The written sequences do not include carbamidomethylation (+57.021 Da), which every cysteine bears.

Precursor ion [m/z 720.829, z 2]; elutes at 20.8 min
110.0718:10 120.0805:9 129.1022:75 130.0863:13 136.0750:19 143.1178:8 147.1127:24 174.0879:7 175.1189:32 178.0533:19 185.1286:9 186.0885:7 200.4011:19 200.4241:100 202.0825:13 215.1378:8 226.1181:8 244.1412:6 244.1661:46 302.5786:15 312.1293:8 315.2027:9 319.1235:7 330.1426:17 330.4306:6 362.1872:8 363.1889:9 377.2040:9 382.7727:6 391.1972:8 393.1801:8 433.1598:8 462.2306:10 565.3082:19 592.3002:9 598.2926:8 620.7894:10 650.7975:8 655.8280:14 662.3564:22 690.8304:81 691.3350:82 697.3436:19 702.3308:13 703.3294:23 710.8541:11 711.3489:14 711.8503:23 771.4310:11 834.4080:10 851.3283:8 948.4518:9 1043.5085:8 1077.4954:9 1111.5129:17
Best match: NSQYNNQYNAPK
Assignment confidence: 0.99
Also possible: none
PTMs: none
Formula: C61H89N19O22
Cleavages seen: 8 of 11
Organism: Tenebrio molitor
Order not shown by the fragments: N1-S2, N6-Q7, Y8-N9
Marked peaks: 129.10 y1-H2O, 244.17 y2, 147.11 y1, 136.08 immonium Y, 330.14 b3, 1111.51 y9, 130.09 y1-NH3, 202.08 b2, 834.41 y7, 948.45 y8, 592.30 y5, 315.20 y3, 312.13 b3-H2O, 174.09 a2

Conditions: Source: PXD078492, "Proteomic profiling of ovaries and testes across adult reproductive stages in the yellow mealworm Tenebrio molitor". The material is from Tenebrio molitor. Sample conditions: material: ovary; time: 1 days post-eclosion. Digested with trypsin. For these measurements the instrument was Q Exactive HF and fragmentation was done by HCD.